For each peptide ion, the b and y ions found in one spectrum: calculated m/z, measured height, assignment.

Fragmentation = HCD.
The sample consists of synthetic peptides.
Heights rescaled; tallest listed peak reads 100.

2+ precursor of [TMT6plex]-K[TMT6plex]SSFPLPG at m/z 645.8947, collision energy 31
173.092/47 [y2] 383.229/2 [y4] 454.784/53 [b4^2] 503.310/28 [b5^2] 559.852/100 [b6^2] 587.428/3 [b1] 608.379/1 [b7^2] 674.460/2 [b2]
761.492/6 [b3] 908.561/23 [b4] 1005.613/3 [b5] 1118.697/24 [b6]

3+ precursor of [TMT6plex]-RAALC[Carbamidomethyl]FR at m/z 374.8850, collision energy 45
175.119/100 [y1] 193.639/49 [b1^2] 229.158/17 [b2^2] 264.676/31 [b3^2] 321.218/8 [b4^2] 322.187/33 [y2] 386.271/7 [b1] 401.234/2 [b5^2]
457.308/8 [b2] 482.218/47 [y3] 528.346/13 [b3] 595.302/15 [y4] 641.430/5 [b4] 666.339/13 [y5] 737.376/15 [y6]

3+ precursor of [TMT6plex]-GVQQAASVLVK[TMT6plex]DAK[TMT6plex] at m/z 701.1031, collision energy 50
287.192/100 [b1] 376.276/41 [y1] 386.260/86 [b2] 447.313/80 [y2] 460.302/3 [y4^2] 509.837/3 [y5^2] 514.319/92 [b3] 562.340/25 [y3]
642.377/74 [b4] 713.414/56 [b5] 784.451/40 [b6] 871.484/46 [b7] 970.552/12 [b8] 1018.666/5 [y5] 1083.636/7 [b9]

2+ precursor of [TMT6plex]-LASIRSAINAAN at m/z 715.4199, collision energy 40
133.061/33 [y1] 204.098/13 [y2] 275.135/2 [y3] 343.254/42 [b1] 414.291/22 [b2] 429.274/7 [b6^2] 464.793/12 [b7^2] 501.323/29 [b3]
521.335/16 [b8^2] 578.356/100 [b9^2] 613.875/48 [b10^2] 649.393/27 [b11^2] 928.578/7 [b7] 1016.548/4 [y10] 1087.585/14 [y11] 1155.705/5 [b9]

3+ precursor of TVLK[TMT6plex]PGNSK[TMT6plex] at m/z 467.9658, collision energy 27
201.123/41 [b2] 314.207/7 [b3] 336.236/27 [b4^2] 366.216/82 [y5^2] 376.276/7 [y1] 463.308/9 [y2] 544.845/34 [y6^2] 577.351/8 [y3]
601.387/47 [y7^2] 634.372/14 [y4] 671.465/31 [b4] 731.425/100 [y5]

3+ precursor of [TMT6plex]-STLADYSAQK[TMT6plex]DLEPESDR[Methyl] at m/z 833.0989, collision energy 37
189.135/100 [y1] 317.202/22 [b1] 391.194/26 [y3] 418.250/27 [b2] 531.334/27 [b3] 602.371/16 [b4] 617.289/72 [y5] 666.354/7 [y9^2]
717.398/82 [b5] 730.383/7 [y10^2] 746.332/8 [y6] 762.427/6 [b10^2] 765.902/6 [y11^2] 809.418/5 [y12^2] 819.941/69 [b11^2] 859.416/46 [y7]
876.483/11 [b12^2] 880.461/10 [b6] 890.949/50 [y13^2] 941.004/45 [b13^2] 967.493/7 [b7] 974.443/10 [y8] 983.981/12 [y15^2] 1038.531/8 [b8]
1054.052/6 [b15^2] 1091.047/7 [y17^2] 1155.081/13 [b17^2] 1166.589/9 [b9]

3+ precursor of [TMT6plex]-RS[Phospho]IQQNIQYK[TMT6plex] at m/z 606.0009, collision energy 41
193.639/31 [b1^2] 277.138/41 [b2^2] 333.681/2 [b3^2] 376.276/100 [y1] 386.271/21 [b1] 390.744/1 [y4^2] 397.710/21 [b4^2] 461.739/13 [b5^2]
518.761/17 [b6^2] 539.339/81 [y2] 553.270/1 [b2] 575.303/1 [b7^2] 667.398/34 [y3] 780.482/9 [y4] 794.412/2 [b4] 894.525/6 [y5]
1022.583/1 [y6] 1036.514/1 [b6]

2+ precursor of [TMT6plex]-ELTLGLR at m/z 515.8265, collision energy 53
175.119/93 [y1] 288.203/5 [y2] 345.224/9 [y3] 359.213/100 [b1] 458.309/6 [y4] 472.297/53 [b2] 559.356/4 [y5] 573.345/46 [b3]
672.440/5 [y6] 686.429/6 [b4] 743.450/5 [b5]

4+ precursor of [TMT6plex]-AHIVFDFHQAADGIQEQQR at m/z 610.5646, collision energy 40
175.119/22 [y1] 219.637/11 [b2^2] 276.179/14 [b3^2] 301.207/27 [b1] 303.178/11 [y2] 325.713/10 [b4^2] 399.247/3 [b5^2] 431.236/24 [y3]
438.266/100 [b2] 442.238/2 [b9^3] 456.761/27 [b6^2] 465.917/1 [b10^3] 530.295/3 [b7^2] 551.350/34 [b3] 560.279/33 [y4] 598.824/14 [b8^2]
650.419/19 [b4] 662.854/21 [b9^2] 688.337/44 [y5] 698.372/10 [b10^2] 733.891/3 [b11^2] 791.404/6 [b12^2] 797.487/5 [b5] 801.421/4 [y6]
819.915/4 [b13^2] 858.443/18 [y7] 912.514/39 [b6] 973.470/7 [y8] 1044.507/7 [y9] 1059.583/26 [b7] 1115.544/9 [y10] 1196.641/3 [b8]
1243.603/4 [y11]